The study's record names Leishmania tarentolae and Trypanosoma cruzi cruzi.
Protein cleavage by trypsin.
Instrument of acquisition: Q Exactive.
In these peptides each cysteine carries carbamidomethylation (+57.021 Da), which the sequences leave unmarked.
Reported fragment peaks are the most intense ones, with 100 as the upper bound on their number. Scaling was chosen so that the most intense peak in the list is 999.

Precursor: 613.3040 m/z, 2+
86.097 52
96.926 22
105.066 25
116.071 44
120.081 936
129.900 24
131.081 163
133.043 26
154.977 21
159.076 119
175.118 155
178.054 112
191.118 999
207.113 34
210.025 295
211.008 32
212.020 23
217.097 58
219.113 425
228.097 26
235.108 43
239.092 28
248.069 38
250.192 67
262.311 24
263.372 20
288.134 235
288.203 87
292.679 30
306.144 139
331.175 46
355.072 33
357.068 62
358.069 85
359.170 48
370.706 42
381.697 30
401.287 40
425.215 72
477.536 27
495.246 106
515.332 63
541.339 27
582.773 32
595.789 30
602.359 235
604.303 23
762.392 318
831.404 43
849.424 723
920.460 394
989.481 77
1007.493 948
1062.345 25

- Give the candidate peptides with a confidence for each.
  AFSASCSNLLR
Estimated confidence: secure

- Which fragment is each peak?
  - y1+, 175.118
- y2+, 288.203
- y3+, 401.287
- y4+, 515.332
- y5+, 602.359
- y6+, 762.392
- y6++, 381.697
- y7+, 849.424
- y7++, 425.215
- y8+, 920.460
- y9+, 1007.493
- b2+, 219.113
- b3+, 306.144
- y5-H2O++, 292.679
- y9-H2O+, 989.481
- y9-H2O++, 495.246
- b3-H2O+, 288.134
- b4-H2O+, 359.170
- a2+, 191.118
- prec-H2O++, 604.303
- internal SA-CO, 131.081
- internal SA, 159.076
- internal FS-CO, 207.113
- internal FS-H2O, 217.097
- internal FS, 235.108
- internal SC, 248.069
- Imm-L/I, 86.097
- Imm-F, 120.081
- Imm-C(cam), 133.043

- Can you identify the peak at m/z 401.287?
  m/z: 401.287 | Ion: y3+ | Description: the last 3 residues (LLR), charge 1+

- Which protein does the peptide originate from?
  Uncharacterized protein (ECC02_005518, A0A7J6Y4Y3, Trypanosoma cruzi), residues 61 to 71; the same sequence is also encoded elsewhere (other genes: 3).